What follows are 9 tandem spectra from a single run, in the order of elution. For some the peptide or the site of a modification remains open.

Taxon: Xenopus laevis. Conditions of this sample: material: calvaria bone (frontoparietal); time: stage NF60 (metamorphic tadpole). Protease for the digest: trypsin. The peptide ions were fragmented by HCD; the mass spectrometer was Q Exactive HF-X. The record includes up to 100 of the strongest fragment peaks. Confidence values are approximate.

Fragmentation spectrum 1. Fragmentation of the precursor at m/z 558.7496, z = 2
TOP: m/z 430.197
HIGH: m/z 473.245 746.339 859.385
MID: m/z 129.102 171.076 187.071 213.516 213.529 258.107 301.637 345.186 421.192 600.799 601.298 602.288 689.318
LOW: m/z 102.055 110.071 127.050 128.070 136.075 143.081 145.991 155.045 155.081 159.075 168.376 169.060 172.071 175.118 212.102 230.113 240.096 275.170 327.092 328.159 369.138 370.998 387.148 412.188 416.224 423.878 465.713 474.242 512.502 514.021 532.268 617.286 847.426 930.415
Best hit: EGAP[Oxidation]GSEGAP[Oxidation]GR (0.75); or another sequence or form (0.25)
Annotation: 102.055 (a1) | 143.081 (internal-P[Oxidation]G-CO) | 159.075 (a2) | 169.060 (b2-H2O) | 171.076 (internal-P[Oxidation]G) | 175.118 (y1) | 187.071 (b2) | 230.113 (a3) | 240.096 (b3-H2O) | 258.107 (b3) | 328.159 (y3-NH3) | 345.186 (y3) | 387.148 (internal-P[Oxidation]GSE) | 416.224 (y4) | 421.192 (y9-H2O^2) | 430.197 (y9^2) | 465.713 (y10^2) | 473.245 (y5) | 602.288 (y6) | 689.318 (y7) | 746.339 (y8) | 859.385 (y9) | 930.415 (y10)

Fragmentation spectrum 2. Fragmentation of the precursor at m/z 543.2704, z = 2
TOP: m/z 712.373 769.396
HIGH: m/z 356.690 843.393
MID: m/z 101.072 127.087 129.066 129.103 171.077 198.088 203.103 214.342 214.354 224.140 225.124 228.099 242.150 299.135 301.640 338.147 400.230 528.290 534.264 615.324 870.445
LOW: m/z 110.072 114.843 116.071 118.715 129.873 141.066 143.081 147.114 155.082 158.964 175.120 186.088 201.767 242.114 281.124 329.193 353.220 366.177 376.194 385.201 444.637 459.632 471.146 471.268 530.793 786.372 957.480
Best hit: AGSTGPSGAAGPR (0.99)
Calculated monoisotopic mass: 1084.5261 Da | Bonds covered: 10 of 12 | Residues whose order the peaks leave open: A1-G2, G11-P12
Annotation: 101.072 (a2) | 127.087 (internal-GP-CO) | 129.066 (b2) | 143.081 (internal-AA) | 155.082 (internal-GP) | 175.120 (y1) | 198.088 (b3-H2O) | 242.114 (internal-GPS) | 299.135 (b4-H2O) | 329.193 (y3) | 356.690 (y8^2) | 376.194 (y9-H2O^2) | 385.201 (y9^2) | 400.230 (y4) | 471.268 (y5) | 528.290 (y6) | 534.264 (precursor-H2O^2) | 615.324 (y7) | 712.373 (y8) | 769.396 (y9) | 870.445 (y10) | 957.480 (y11)

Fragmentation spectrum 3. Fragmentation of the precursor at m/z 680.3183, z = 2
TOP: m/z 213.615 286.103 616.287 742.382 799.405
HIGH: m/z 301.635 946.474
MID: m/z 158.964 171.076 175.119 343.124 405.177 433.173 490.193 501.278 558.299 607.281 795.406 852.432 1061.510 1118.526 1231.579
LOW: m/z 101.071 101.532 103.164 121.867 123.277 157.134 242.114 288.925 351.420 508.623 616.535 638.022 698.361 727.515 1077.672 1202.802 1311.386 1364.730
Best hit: GAP[Oxidation]GDFGP[Oxidation]AGPAGTR (0.75); or another sequence or form (0.25)
Annotation: 101.071 (a2) | 171.076 (internal-P[Oxidation]G) | 175.119 (y1) | 242.114 (b3) | 286.103 (internal-P[Oxidation]GD) | 433.173 (internal-P[Oxidation]GDF) | 490.193 (internal-P[Oxidation]GDFG) | 501.278 (y5) | 558.299 (y6) | 607.281 (y13-H2O^2) | 616.287 (y13^2) | 742.382 (y8) | 799.405 (y9) | 946.474 (y10) | 1061.510 (y11) | 1118.526 (y12) | 1231.579 (y13)

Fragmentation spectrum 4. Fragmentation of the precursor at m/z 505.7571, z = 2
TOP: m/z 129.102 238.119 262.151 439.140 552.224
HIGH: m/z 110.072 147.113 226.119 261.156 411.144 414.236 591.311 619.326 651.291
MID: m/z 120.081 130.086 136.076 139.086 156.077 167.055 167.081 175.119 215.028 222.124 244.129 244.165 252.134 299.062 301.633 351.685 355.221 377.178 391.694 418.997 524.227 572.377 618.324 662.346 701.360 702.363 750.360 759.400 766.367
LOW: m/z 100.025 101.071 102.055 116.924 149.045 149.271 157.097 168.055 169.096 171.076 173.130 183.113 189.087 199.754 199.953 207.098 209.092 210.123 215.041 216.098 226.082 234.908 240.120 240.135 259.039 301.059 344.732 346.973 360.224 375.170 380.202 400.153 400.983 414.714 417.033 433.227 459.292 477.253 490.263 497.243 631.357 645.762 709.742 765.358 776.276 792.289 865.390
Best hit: C[Pyro-carbamidomethyl]SAHIVVNK (0.70); or another sequence or form (0.30)
Annotation: 110.072 (imm H) | 129.102 (y1-H2O) | 130.086 (y1-NH3) | 147.113 (y1) | 244.129 (y2-NH3) | 261.156 (y2) | 355.221 (y6^2) | 360.224 (y3) | 411.144 (a4) | 439.140 (b4) | 459.292 (y4) | 497.243 (precursor-NH3^2) | 524.227 (a5) | 552.224 (b5) | 572.377 (y5) | 651.291 (b6) | 750.360 (b7)

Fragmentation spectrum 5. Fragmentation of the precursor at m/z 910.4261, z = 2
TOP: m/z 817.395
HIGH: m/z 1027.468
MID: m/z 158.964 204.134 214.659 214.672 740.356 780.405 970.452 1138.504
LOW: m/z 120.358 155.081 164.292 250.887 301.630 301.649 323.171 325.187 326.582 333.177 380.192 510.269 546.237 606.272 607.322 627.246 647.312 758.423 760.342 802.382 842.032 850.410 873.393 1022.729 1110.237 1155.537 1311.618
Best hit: GEPGPAGVQGPP[Oxidation]GPSGEEGK (0.75); or another sequence or form (0.25)
Annotation: 155.081 (internal-PG) | 204.134 (y2) | 323.171 (internal-PGPA) | 325.187 (internal-PAGV) | 333.177 (y3) | 380.192 (internal-PGPAG) | 510.269 (internal-PAGVQG) | 606.272 (y6) | 647.312 (b8-H2O) | 740.356 (y16^2) | 760.342 (y8) | 817.395 (y18^2) | 850.410 (b10) | 873.393 (y9) | 970.452 (y10) | 1027.468 (y11) | 1138.504 (y12-NH3) | 1155.537 (y12) | 1311.618 (y14)

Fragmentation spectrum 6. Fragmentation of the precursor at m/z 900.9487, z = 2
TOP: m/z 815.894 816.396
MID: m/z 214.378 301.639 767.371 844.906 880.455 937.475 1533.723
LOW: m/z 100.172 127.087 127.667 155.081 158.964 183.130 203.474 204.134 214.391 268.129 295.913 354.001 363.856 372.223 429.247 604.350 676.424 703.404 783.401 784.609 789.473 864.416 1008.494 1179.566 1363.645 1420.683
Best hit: LGPP[Oxidation]GPSGNAGPP[Oxidation]GPSGPAGK (0.70); or another sequence or form (0.30)
Annotation: 127.087 (internal-GP-CO) | 155.081 (internal-GP) | 204.134 (y2) | 268.129 (internal-GPP[Oxidation]) | 372.223 (y4) | 429.247 (y5) | 767.371 (y18^2) | 783.401 (y9) | 815.894 (y19^2) | 816.396 (y19^2 isotope) | 864.416 (b10) | 880.455 (y10) | 937.475 (y11) | 1008.494 (y12) | 1179.566 (y14) | 1363.645 (y16) | 1420.683 (y17) | 1533.723 (y18)

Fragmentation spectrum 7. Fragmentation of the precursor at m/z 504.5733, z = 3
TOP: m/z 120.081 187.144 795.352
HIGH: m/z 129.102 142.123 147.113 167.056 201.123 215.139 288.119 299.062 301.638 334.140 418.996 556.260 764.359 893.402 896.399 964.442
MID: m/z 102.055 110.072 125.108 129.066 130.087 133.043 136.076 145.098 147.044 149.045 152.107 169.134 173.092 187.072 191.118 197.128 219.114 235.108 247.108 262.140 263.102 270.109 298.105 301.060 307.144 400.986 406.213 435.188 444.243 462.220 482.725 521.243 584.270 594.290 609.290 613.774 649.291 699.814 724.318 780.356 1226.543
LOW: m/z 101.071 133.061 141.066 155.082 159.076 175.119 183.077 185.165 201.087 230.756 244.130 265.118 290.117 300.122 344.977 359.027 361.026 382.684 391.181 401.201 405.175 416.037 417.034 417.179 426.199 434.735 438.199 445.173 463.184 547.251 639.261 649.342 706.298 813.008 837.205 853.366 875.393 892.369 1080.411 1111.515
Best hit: LTADFAEDKDVC[Carbamidomethyl]K (0.99)
Calculated monoisotopic mass: 1510.6974 Da | Bonds covered: 12 of 12 | Residues whose order the peaks leave open: none
Annotation: 102.055 (imm E) | 120.081 (imm F) | 129.102 (y1-H2O) | 130.087 (y1-NH3) | 133.043 (imm C(cam)) | 147.113 (y1) | 187.144 (a2) | 197.128 (b2-H2O) | 215.139 (b2) | 270.109 (internal-TAD-H2O) | 288.119 (internal-TAD) | 290.117 (y2-NH3) | 307.144 (y2) | 334.140 (internal-ADF) | 382.684 (y6^2) | 401.201 (b4) | 405.175 (internal-ADFA) | 406.213 (y3) | 435.188 (internal-TADF) | 438.199 (y7-H2O^2) | 463.184 (internal-DFAE) | 482.725 (y8^2) | 521.243 (y4) | 547.251 (y9-H2O^2) | 556.260 (y9^2) | 594.290 (b11-H2O^2) | 613.774 (y10^2) | 649.291 (y11^2) | 649.342 (y5) | 699.814 (y12^2) | 764.359 (y6) | 875.393 (y7-H2O) | 893.402 (y7) | 964.442 (y8) | 1111.515 (y9) | 1226.543 (y10)

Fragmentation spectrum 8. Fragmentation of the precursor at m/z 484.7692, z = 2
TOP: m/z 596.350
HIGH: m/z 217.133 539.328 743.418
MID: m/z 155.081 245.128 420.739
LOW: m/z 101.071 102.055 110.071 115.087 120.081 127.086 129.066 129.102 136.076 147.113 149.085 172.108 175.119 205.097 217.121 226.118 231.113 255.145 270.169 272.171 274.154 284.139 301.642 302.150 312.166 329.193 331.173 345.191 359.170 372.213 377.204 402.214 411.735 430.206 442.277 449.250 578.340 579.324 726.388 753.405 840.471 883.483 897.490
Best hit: AGPFGPLGPR (0.99)
Calculated monoisotopic mass: 967.5240 Da | Bonds covered: 9 of 9 | Residues whose order the peaks leave open: none
Annotation: 101.071 (a2) | 120.081 (imm F) | 127.086 (internal-GP-CO) | 129.066 (b2) | 155.081 (internal-GP) | 175.119 (y1) | 205.097 (internal-FG) | 217.133 (internal-PF-CO) | 226.118 (b3) | 245.128 (internal-PF) | 255.145 (y2-NH3) | 270.169 (y5^2) | 272.171 (y2) | 302.150 (internal-GPF) | 312.166 (y3-NH3) | 329.193 (y3) | 359.170 (internal-GPFG) | 372.213 (y7^2) | 402.214 (a5) | 420.739 (y8^2) | 430.206 (b5) | 442.277 (y4) | 449.250 (y9^2) | 539.328 (y5) | 579.324 (y6-NH3) | 596.350 (y6) | 726.388 (y7-NH3) | 743.418 (y7) | 840.471 (y8) | 897.490 (y9)

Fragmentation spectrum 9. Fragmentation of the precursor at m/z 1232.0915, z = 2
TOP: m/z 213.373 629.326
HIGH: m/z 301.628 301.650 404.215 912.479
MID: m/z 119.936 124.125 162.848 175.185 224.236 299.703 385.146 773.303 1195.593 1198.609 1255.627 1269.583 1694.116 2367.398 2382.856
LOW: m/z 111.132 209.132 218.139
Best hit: GSDGSGGPTGPAGPIGSAGAP[Oxidation]GLP[Oxidation]GAP[Oxidation]GAK (0.35); or another sequence or form (0.65)
Annotation: 629.326 (y7) | 773.303 (b10) | 912.479 (y10) | 1198.609 (y14) | 1255.627 (y15)